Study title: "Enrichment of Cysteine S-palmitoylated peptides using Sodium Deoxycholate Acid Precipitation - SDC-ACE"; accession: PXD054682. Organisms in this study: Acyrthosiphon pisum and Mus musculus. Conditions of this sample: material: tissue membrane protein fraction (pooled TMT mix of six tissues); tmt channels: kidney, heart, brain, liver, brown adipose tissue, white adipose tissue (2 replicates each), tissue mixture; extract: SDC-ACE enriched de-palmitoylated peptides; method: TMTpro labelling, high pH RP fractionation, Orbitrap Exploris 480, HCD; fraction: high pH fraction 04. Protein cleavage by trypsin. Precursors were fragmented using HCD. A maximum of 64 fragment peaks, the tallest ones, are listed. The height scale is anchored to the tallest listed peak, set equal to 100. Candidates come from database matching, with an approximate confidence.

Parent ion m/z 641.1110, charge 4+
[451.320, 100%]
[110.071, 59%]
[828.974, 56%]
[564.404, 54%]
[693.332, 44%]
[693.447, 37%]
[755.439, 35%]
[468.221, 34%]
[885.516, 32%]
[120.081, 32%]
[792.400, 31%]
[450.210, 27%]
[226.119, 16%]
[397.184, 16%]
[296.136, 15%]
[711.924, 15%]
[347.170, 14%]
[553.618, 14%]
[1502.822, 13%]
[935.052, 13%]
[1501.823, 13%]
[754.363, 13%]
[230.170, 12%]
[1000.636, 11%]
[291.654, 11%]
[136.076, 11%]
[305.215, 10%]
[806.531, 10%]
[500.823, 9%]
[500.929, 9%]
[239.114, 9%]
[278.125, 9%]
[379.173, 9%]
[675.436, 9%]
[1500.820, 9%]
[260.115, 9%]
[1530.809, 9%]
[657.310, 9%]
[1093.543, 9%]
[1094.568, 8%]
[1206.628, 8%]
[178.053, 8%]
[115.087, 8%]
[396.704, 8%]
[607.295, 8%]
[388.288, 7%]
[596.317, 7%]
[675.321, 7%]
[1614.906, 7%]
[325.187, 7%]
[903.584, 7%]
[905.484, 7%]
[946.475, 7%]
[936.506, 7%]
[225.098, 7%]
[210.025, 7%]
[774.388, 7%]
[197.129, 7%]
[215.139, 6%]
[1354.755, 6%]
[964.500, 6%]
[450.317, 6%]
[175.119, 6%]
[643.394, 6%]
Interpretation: ASHTAPQVLFSHREPPLELK[TMTpro]
ID confidence: secure, 99%
Also possible: none close
Calculated mass: 2560.4086 Da
Share of listed intensity explained: 76%
Bond coverage: 15 of 19
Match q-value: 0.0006
Taxon: Mus musculus
Order not shown by the fragments: A1-H3, P6-Q7, R13-E14
Peaks accounted for:
y1 451.32
immonium H 110.07
y11^2+ 828.97
y2 564.40
b7 693.33
y3 693.45
y10^2+ 755.44
b5 468.22
y12^2+ 885.52
immonium F 120.08
b8 792.40
b5-18 450.21
int(PQ) 226.12
b4 397.18
b3 296.14
y9^2+ 711.92
b7^2+ 347.17
b15^3+ 553.62
y13^2+ 935.05
y6 1000.64
cleaved tag 305.22
y4 806.53
y6^2+ 500.82
int(HT) 239.11
b3-18 278.13
b4-18 379.17
y3-18 675.44
b8^2+ 396.70
b7-18 675.32
int(PQV) 325.19
y5 903.58
b9 905.48
int(SH) 225.10
b8-18 774.39
y8^2+ 643.39